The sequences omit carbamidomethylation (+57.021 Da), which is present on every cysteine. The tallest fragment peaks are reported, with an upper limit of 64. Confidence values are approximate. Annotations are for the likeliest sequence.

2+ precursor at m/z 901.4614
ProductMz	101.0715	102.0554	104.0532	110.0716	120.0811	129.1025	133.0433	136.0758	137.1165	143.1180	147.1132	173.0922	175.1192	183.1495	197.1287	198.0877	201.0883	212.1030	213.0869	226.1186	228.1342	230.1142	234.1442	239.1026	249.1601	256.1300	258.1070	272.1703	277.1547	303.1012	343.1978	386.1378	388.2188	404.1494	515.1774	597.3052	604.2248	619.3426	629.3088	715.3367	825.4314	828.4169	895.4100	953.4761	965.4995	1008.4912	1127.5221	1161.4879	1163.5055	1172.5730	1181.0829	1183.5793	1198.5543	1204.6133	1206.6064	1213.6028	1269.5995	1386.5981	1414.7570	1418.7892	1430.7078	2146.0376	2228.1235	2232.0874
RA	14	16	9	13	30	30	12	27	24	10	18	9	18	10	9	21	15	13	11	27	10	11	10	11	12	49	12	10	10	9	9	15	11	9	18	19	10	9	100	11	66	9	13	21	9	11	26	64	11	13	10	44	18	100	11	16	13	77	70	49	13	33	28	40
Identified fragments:
175.1192	y1
629.3088	y5
825.4314	y7
1183.5793	y10
277.1547	b2
619.3426	b5
249.1601	a2
343.1978	LTQ internal
101.0715	imm Q
102.0554	imm E
104.0532	imm M
136.0758	imm Y
Putative peptide: YLTQLTEQPVPPEMR (confidence 0.90)
Mods: none | Theoretical neutral mass: 1800.9080 Da | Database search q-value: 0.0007 | Protein: Bromodomain adjacent to zinc finger domain 2A (BAZ2A, A0A8V1A3T5) | Position in protein: 1350-1364 | Species: Gallus gallus | Residues whose order the peaks leave open: Y1-L2, T3-L5, T6-Q8, P9-V10, P11-M14

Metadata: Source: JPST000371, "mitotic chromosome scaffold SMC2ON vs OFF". The analysed material came from Gallus gallus. Sample conditions: material: mitotic chromosome scaffold; silac mix: SMC2 on versus SMC2 off. Proteins were cut into peptides with trypsin. The peptides were measured on LTQ Orbitrap Velos.